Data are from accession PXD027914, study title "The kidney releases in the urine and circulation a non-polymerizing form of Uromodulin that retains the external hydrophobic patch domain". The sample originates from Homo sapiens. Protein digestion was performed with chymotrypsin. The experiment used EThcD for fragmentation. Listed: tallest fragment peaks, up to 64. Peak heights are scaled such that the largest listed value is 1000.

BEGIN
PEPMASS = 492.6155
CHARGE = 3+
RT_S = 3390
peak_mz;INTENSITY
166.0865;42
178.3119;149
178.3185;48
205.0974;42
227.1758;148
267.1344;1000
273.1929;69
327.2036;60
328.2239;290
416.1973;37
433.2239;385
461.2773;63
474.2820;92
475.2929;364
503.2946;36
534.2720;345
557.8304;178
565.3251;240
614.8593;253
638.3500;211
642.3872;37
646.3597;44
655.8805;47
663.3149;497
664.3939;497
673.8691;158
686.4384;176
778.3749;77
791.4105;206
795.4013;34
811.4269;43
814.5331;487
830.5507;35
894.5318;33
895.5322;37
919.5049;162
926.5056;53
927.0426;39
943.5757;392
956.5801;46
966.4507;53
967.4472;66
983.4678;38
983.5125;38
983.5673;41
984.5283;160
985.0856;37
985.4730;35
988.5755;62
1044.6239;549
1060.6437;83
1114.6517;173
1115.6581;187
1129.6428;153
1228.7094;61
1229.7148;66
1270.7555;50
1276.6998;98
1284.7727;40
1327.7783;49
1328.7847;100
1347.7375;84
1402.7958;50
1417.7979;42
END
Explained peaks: 166.0865 is y1 +F, 461.2773 is y4 +PVV, 830.5507 is y7 +KKI, 1060.6437 is y9 +TE, 646.3597 is y11^2+ +AC[+57.0215], 686.4384 is z6, 814.5331 is z7 +K, 943.5757 is z8 +E, 1044.6239 is z9 +T, 638.3500 is z11^2+ +AC[+57.0215], 673.8691 is z12^2+ +A, 416.1973 is b4, 655.8805 is b12^2+, 273.1929 is c3 +IAA, 433.2239 is c4 +C[+57.0215], 534.2720 is c5 +T, 663.3149 is c6 +E, 791.4105 is c7 +K, 919.5049 is c8 +K, 1129.6428 is c10 +IP, 565.3251 is c10^2+, 1228.7094 is c11 +V, 614.8593 is c11^2+, 1327.7783 is c12 +V, 664.3939 is c12^2+, 1276.6998 is z11+1, 1347.7375 is z12+1, 1229.7148 is c11 isotope
Rank 1: IAAC[+57.0215]TEKKIPVVF (prob. 0.99)
Precursor error: +2.0 ppm | Explained intensity: 58% | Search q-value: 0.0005 | Species: Homo sapiens | Measured neutral mass: 1474.825 Da | Order not shown by the fragments: none